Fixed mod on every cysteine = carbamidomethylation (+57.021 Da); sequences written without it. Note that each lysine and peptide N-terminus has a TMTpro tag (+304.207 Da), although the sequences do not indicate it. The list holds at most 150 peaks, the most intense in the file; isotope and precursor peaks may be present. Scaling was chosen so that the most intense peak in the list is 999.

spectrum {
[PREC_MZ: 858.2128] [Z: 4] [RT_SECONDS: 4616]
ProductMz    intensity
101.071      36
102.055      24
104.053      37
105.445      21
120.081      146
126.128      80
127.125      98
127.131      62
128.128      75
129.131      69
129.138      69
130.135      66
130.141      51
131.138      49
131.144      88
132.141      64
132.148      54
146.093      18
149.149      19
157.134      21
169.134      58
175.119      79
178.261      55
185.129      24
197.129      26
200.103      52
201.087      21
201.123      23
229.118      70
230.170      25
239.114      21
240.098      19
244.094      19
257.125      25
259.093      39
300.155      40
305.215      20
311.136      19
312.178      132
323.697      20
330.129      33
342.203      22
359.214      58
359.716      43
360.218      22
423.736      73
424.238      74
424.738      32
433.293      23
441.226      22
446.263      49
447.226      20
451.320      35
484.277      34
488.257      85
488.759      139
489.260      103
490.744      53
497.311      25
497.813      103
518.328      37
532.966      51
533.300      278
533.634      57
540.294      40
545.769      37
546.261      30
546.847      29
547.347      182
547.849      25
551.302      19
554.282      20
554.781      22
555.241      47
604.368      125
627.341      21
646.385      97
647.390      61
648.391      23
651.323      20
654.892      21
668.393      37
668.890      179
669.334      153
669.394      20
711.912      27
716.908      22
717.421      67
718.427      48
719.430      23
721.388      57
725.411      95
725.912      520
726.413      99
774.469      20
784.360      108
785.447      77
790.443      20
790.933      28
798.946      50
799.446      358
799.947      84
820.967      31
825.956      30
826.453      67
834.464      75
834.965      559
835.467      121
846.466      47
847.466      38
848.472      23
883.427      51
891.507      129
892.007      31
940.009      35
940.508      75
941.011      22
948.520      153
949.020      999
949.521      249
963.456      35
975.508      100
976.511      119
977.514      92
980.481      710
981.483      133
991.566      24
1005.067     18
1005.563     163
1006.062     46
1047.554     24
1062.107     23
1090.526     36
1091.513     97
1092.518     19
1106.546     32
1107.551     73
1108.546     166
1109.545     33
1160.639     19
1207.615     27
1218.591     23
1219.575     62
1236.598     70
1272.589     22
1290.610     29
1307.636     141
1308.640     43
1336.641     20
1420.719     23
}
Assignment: QKEVNENFAIDLIAQQPVN[+0.9840]EVEHR 0.99
PTMs: deamidation on N19 | Molecular formula: C138[13C]14H243N37[15N]4O48 | Precursor mass error: +1.0 ppm | Intensity explained: 70% | Bond coverage: 21 of 23 | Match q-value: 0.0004 | Protein: NADH dehydrogenase [ubiquinone] iron-sulfur protein 6, mitochondrial (Ndufs6, P52503) | Location: 52-75 | Measured neutral mass: 3428.822 Da | Order not fixed by the main ion series: Q1-K2, V21-E22
Peak annotations: 101.071 Imm-Q | 102.055 Imm-E | 120.081 Imm-F | 126.128 reporter ion | 127.125 reporter ion | 127.131 reporter ion | 128.128 reporter ion | 129.131 reporter ion | 129.138 reporter ion | 130.135 reporter ion | 130.141 reporter ion | 131.138 reporter ion | 131.144 reporter ion | 132.141 reporter ion | 132.148 reporter ion | 157.134 int(AI-CO) | 169.134 int(PV-CO) | 175.119 y1+ | 185.129 int(AI) | 197.129 int(PV) | 200.103 int(AQ) | 201.123 int(EV-CO) | 229.118 int(EV) | 244.094 int(NE) | 257.125 int(QQ) | 300.155 int(AID) | 305.215 cleaved tag | 312.178 y2+ | 342.203 int(IDL) | 433.293 b2++ | 447.226 int(FAID) | 490.744 y8++ | 497.813 b3++ | 540.294 y4+ | 545.769 y9-H2O++ | 546.261 y9-NH3++ | 547.347 b4++ | 547.849 b4++ isotope | 604.368 b5++ | 651.323 y5-H2O+ | 668.890 b6++ | 669.334 y5+ | 669.394 b6++ isotope | 716.908 b7-H2O++ | 725.912 b7++ | 726.413 b7++ isotope | 784.360 y6+ | 790.443 b8-H2O++ | 790.933 b8-NH3++ | 799.446 b8++ | 799.947 b8++ isotope | 825.956 b9-H2O++ | 826.453 b9-NH3++ | 834.965 b9++ | 835.467 b9++ isotope | 883.427 y7+ | 891.507 b10++ | 892.007 b10++ isotope | 940.009 b11-H2O++ | 940.508 b11-NH3++ | 941.011 b11-NH3++ isotope | 949.020 b11++ | 949.521 b11++ isotope | 963.456 y8-NH3+ | 980.481 y8+ | 981.483 y8+ isotope | 1005.563 b12++ | 1006.062 b12++ isotope | 1062.107 b13++ | 1090.526 y9-H2O+ | 1091.513 y9-NH3+ | 1092.518 y9-NH3+ isotope | 1108.546 y9+ | 1109.545 y9+ isotope | 1219.575 y10-NH3+ | 1236.598 y10+ | 1290.610 y11-NH3+ | 1307.636 y11+ | 1308.640 y11+ isotope | 1420.719 y12+

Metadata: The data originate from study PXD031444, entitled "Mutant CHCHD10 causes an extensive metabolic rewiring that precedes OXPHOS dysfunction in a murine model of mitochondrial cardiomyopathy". Species sampled: Mus musculus. Sample details: material: heart. The digest was prepared with trypsin. Spectra from Orbitrap Fusion Lumos, fragmentation method HCD.